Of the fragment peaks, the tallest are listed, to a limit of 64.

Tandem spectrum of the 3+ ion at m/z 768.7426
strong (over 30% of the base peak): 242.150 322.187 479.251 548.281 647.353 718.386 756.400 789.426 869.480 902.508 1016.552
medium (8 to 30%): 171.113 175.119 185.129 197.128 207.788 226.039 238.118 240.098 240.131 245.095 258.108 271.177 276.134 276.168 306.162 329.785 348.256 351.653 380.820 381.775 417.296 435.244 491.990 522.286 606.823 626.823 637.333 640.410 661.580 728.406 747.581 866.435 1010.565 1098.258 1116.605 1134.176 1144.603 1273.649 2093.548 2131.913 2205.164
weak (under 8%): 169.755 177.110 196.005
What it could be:
* VAATRQEIFQEQLAAVPEFR isolated at M+1 | 90%
Formula: C103H163N29O31
Monoisotopic mass: 2302.2070 Da
Explained intensity: 64%
Bond coverage: 14 of 19
From protein: Coatomer subunit gamma-1 (COPG1, Q9Y678)
Position in protein: 605-624
Organism: Homo sapiens
Precursor neutral mass: 2303.206 Da (M+1 peak)
Fragment annotation: y7 = 789.43, y4 = 548.28, b8 = 869.48, y6 = 718.39, b7 = 756.40, y2 = 322.19, b3 = 242.15, y8 = 902.51, b9 = 1016.55, y5 = 647.35, b11 = 1273.65, int. FQ = 276.13, int. QE = 258.11, y1 = 175.12, b2 = 171.11, b10 = 1144.60, b11 2+ = 637.33, int. LA = 185.13, a7 = 728.41, int. VP = 197.13, int. QE-H2O = 240.10, b8 2+ = 435.24

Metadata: This sample is of Homo sapiens origin. The sample: strain: MDA-MB-231; material: conditioned medium (secretome); method: SILAC, Q Exactive. Enzyme: trypsin. Fragmentation used: HCD.